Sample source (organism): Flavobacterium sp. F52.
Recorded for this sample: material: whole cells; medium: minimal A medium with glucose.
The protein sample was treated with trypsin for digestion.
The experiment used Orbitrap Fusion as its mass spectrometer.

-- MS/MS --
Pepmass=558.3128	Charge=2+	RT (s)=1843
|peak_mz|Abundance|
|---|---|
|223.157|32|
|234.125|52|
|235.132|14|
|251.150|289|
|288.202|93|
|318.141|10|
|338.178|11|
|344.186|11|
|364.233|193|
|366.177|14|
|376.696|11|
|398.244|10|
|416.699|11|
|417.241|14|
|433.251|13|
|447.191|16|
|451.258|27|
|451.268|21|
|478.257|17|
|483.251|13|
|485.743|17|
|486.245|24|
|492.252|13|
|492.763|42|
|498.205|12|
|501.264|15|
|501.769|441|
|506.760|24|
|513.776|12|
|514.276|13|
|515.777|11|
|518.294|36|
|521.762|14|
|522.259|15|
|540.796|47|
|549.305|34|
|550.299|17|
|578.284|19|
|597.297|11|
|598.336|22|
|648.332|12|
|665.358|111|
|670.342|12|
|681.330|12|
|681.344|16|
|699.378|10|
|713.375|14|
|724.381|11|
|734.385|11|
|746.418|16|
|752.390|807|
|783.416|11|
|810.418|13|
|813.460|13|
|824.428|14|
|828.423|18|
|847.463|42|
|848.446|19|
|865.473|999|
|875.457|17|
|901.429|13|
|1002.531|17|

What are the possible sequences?
LHLSFTEIR [very strong]

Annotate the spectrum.
288.202 y2 | 417.241 y3 | 518.294 y4 | 665.358 y5 | 752.390 y6 | 376.696 y6²⁺ | 865.473 y7 | 1002.531 y8 | 501.769 y8²⁺ | 251.150 b2 | 364.233 b3 | 451.268 b4 | 598.336 b5 | 699.378 b6 | 828.423 b7 | 501.264 y4-NH3 | 648.332 y5-NH3 | 734.385 y6-H2O | 847.463 y7-H2O | 848.446 y7-NH3 | 492.763 y8-H2O²⁺ | 810.418 b7-H2O | 223.157 a2 | 549.305 p-H2O²⁺ | 338.178 int(HLS)

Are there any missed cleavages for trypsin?
None present.